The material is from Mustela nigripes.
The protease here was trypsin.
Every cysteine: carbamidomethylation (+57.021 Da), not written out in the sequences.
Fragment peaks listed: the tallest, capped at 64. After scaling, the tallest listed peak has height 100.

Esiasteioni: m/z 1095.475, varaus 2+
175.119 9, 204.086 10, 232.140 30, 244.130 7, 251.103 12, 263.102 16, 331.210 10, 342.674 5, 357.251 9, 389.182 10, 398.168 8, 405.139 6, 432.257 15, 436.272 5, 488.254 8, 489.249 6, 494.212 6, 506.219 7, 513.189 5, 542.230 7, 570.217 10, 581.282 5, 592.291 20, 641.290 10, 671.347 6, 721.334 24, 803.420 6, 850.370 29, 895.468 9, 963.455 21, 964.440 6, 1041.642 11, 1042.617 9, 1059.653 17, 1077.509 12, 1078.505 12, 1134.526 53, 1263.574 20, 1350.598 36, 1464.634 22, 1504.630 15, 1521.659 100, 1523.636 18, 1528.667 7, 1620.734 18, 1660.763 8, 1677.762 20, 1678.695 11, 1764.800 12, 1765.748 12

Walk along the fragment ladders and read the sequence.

A neutral mass of 2188.935 Da follows from the precursor at m/z 1095.475 with charge 2+.

y series from the C-terminal end, starting value H2O + H+ (19.018):
y1 175.119: +156.101 = R
y2 232.140: +57.021 = G
y3 331.210: +99.070 = V
y4 432.257: +101.047 = T
y5 592.291: +160.034 = C(+57.02)
y6 721.334: +129.043 = E
y7 850.370: +129.036 = E
y8 963.455: +113.085 = L/I
y9 1077.509: +114.054 = N
y10 1134.526: +57.017 = G
y11 1263.574: +129.048 = E
y12 1350.598: +87.024 = S
y13 1464.634: +114.036 = N
y14 1521.659: +57.025 = G
y15 1620.734: +99.075 = V
y16 1677.762: +57.028 = G
y17 1764.800: +87.038 = S
Step from the last y ion to MH+: 425.14 = a gap that this step does not resolve

The b ions, taken from the N-terminus, build up from a proton (1.007):
b2 263.102: +262.095 = a gap that could be D + F, or M + M
b4 513.189: +250.087 = a gap that could be S + Y
b5 570.217: +57.028 = G

Joining the ladders at b 263.102 and y 1764.800: 163.05 = Y

So far the sequence reads [gap 262.095]YSGVGNSEGNLEECTVGR, with masses in place of the unread parts. I and L are not distinguished.

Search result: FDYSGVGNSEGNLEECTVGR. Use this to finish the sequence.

262.095: FD, 262.095 by calculation
Total: 2188.933 Da calculated, 2188.935 Da from the precursor.

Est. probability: 0.99
Ions assigned:
y1: 175.119
y2: 232.140
y3: 331.210
y4: 432.257
y5: 592.291
y6: 721.334
y7: 850.370
y8: 963.455
y9: 1077.509
y10: 1134.526
y11: 1263.574
y12: 1350.598
y13: 1464.634
y14: 1521.659
y15: 1620.734
y16: 1677.762
y17: 1764.800
y18++: 964.440
b2: 263.102
b4: 513.189
b5: 570.217
y14-NH3: 1504.630
a3: 398.168
internal-SGV: 244.130
internal-YS: 251.103
y9 13C: 1078.505